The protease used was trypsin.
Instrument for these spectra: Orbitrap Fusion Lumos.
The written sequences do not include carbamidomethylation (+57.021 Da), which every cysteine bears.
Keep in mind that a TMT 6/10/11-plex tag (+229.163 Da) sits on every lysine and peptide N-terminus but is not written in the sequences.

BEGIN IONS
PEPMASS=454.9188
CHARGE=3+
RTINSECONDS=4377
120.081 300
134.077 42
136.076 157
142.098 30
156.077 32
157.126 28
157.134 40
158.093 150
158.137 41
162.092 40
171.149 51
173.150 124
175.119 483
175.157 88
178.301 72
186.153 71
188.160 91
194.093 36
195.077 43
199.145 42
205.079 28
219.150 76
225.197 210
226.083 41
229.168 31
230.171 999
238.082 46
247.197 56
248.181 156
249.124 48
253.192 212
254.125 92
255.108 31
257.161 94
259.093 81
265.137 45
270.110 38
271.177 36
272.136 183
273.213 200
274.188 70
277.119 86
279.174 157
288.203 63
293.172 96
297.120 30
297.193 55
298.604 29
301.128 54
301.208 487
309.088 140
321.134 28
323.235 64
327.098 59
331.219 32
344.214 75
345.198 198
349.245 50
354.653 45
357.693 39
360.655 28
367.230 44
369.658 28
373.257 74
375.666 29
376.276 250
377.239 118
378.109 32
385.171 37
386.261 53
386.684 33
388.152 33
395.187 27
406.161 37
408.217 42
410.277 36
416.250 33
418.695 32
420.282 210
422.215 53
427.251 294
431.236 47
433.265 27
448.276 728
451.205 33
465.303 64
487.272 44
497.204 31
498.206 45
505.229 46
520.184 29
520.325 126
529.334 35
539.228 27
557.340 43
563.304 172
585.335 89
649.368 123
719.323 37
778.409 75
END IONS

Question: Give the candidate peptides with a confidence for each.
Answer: {"AFHEEFVVR": "high"}

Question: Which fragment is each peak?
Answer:
120.081	immonium F
158.093	y1-17
175.119	y1
230.171	cleaved tag
257.161	y2-17
273.213	a1
274.188	y2
293.172	b3(2+)
301.208	b1
357.693	b4(2+)
373.257	y3
388.152	internal-EEF-18
406.161	internal-EEF
420.282	a2
422.215	b5(2+)
448.276	b2
505.229	internal-EEFV
520.325	y4
557.340	a3
585.335	b3
649.368	y5
778.409	y6